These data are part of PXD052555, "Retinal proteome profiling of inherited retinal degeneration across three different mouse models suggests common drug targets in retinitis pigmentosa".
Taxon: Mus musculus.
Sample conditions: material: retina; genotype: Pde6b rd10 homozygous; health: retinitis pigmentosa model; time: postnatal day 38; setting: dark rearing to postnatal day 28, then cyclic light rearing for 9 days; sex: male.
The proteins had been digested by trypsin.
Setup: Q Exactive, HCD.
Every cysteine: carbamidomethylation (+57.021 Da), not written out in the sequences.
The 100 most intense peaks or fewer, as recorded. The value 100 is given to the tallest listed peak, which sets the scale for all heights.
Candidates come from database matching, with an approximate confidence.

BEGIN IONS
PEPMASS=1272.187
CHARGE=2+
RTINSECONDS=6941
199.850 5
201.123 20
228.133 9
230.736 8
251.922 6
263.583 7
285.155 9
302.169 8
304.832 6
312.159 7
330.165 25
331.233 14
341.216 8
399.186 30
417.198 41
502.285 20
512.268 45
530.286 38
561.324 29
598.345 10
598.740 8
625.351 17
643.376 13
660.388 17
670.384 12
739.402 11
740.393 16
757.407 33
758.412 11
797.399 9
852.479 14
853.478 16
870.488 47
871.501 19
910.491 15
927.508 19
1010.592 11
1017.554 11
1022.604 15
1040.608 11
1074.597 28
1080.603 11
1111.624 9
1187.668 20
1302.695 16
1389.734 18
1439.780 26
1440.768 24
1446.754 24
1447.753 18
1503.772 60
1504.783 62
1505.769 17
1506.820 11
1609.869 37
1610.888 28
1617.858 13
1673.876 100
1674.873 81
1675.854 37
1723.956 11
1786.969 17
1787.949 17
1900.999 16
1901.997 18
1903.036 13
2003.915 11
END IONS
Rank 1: SITDIINIGIGGSDLGPLM[+15.9949]VTEALK - 0.80; or SITDIINIGIGGSDLGP[+15.9949]LMVTEALK - 0.20
Positional isomers that this scan does not fully resolve.
Matched peaks (first sequence):
m/z 201.12: b2
m/z 228.13: int(IN)
m/z 285.16: int(NIG)
m/z 302.17: b3
m/z 330.17: int(ITD)
m/z 331.23: y3
m/z 341.22: int(IIN)
m/z 399.19: b4-H2O
m/z 417.20: b4
m/z 502.29: a5
m/z 512.27: b5-H2O
m/z 530.29: b5
m/z 561.32: y5
m/z 625.35: b6-H2O
m/z 643.38: b6
m/z 660.39: y6
m/z 739.40: b7-H2O
m/z 740.39: b7-NH3
m/z 757.41: b7
m/z 758.41: b7 M+1
m/z 852.48: b8-H2O
m/z 853.48: b8-NH3
m/z 870.49: b8
m/z 910.49: b9-NH3
m/z 927.51: b9
m/z 1010.59: y10-CH4SO
m/z 1017.55: y9
m/z 1022.60: b10-H2O
m/z 1040.61: b10
m/z 1074.60: y10
m/z 1080.60: b11-NH3
m/z 1187.67: y11
m/z 1302.70: y12
m/z 1389.73: y13
m/z 1439.78: y15-CH4SO
m/z 1446.75: y14
m/z 1447.75: y14 M+1
m/z 1503.77: y15
m/z 1504.78: y15 M+1
m/z 1609.87: y17-CH4SO
m/z 1673.88: y17
m/z 1674.87: y17 M+1
m/z 1786.97: y18
m/z 1901.00: y19
m/z 1902.00: y19 M+1